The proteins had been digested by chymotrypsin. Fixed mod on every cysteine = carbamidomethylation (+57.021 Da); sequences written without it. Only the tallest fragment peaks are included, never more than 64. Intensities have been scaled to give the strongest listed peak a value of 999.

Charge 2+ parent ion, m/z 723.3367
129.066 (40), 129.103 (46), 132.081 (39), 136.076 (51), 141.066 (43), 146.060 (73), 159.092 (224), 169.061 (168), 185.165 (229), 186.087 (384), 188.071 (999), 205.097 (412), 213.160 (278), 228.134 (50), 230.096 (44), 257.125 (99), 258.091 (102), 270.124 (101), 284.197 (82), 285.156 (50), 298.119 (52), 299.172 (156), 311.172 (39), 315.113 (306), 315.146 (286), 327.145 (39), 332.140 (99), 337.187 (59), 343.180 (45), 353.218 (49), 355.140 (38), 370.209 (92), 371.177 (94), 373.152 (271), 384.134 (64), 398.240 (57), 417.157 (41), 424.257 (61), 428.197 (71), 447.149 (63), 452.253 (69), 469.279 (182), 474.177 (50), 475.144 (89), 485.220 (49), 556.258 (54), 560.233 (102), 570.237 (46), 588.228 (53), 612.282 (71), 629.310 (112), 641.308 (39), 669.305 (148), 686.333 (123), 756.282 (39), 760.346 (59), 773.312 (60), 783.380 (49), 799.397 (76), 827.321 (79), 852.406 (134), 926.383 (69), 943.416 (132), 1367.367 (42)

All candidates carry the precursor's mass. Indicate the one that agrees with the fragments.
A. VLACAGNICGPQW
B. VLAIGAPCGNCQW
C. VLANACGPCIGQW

Candidate C, VLANACGPCIGQW.

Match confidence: firm
Interpreted peaks:
- 205.097: y(1)
- 315.113: internal CGP
- 315.146: y(2)-H2O
- 213.160: b(2)
- 373.152: y(3)-NH3
- 185.165: a(2)
- 159.092: imm W
- 469.279: b(5)
- 299.172: internal LAN
- 669.305: b(7)-NH3
- 943.416: b(9)
- 686.333: b(7)
- 629.310: b(6)
- 257.125: internal ANA
- 371.177: internal PCI
- 370.209: internal LANA
- 475.144: internal CGPC
- 284.197: b(3)
- 612.282: b(6)-NH3
- 428.197: internal GPCI
- 926.383: b(9)-NH3
- 452.253: b(5)-NH3
- 760.346: y(6)
- 398.240: b(4)
- 556.258: internal PCIGQ
- 783.380: b(8)
- 417.157: internal ANAC